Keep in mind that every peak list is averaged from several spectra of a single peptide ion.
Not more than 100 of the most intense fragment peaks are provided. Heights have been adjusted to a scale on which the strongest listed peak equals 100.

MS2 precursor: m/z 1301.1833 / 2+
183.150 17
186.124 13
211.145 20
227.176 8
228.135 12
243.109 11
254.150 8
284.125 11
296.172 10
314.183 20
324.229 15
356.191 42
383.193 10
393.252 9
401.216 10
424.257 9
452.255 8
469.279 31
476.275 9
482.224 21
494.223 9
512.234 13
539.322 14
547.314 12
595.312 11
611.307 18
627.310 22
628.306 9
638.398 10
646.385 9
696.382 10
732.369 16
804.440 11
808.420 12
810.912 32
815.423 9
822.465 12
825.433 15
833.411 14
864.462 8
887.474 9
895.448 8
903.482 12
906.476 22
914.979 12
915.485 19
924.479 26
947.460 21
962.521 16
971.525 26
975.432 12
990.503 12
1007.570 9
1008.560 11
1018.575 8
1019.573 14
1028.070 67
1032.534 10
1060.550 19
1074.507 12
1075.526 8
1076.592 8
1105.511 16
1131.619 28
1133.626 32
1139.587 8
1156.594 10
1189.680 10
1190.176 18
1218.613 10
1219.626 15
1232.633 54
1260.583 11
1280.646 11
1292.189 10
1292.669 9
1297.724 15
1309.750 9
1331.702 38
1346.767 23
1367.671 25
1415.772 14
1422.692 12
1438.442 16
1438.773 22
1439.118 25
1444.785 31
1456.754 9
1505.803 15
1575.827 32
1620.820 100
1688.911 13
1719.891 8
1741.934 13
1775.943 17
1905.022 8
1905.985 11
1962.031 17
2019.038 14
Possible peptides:
  INQLLN(deam)ESLMLVTALNTHIGYDK (prob. 99%)
Modifications: deamidation on N6
Intensity explained: 27%
Bond coverage: 15 of 22
From protein: Fumarate hydratase class II (fumC, P05042)
Species: Escherichia coli
Marked peaks:
mz,ion
482.224,y4
595.312,y5
732.369,y6
833.411,y7
947.460,y8
1060.550,y9
1232.633,y11
1331.702,y12
1444.785,y13
1575.827,y14
1688.911,y15
1775.943,y16
228.135,b2
356.191,b3
469.279,b4
452.255,b4-NH3
808.420,b7-H2O
895.448,b8-H2O
1139.587,b10-H2O
1219.626,b22-NH3 2+
1292.189,precursor-H2O 2+
1292.669,precursor-NH3 2+

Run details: Source species: Escherichia coli. Which fragmentation method? HCD.